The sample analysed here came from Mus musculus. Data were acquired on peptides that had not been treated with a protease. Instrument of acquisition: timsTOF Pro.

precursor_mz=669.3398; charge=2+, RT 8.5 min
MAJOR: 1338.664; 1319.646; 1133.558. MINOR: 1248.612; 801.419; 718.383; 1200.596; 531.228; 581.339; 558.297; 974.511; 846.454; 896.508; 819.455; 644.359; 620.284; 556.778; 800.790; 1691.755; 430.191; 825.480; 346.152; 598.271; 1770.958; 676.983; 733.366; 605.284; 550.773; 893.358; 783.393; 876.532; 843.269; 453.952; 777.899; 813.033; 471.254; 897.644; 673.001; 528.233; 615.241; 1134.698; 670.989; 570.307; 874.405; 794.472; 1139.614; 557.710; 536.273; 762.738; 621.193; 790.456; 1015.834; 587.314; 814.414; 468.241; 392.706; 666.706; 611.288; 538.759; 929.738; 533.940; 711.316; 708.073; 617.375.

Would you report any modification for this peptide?
The answer is no.

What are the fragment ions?
  346.15 b3-H2O
  558.30 b10-H2O++
  620.28 y6
  718.38 b6
  733.37 y7
  801.42 b7-H2O
  846.45 y8
  974.51 y9
  1200.60 y11
  1248.61 b11

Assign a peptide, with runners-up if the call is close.
HPEQLITGKEDA (prob. 99%)

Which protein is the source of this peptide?
Tubulin alpha-1A chain (Tuba1a, P68369), residues 88 to 99; it is shared, with other genes numbering 6.

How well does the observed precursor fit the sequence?
The error is +2.1 ppm relative to the theoretical m/z of 669.3384.

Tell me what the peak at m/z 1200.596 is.
m/z 1200.596 represents y11, namely the last 11 residues (PEQLITGKEDA), charge 1+.

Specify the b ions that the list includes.
b6 and b11.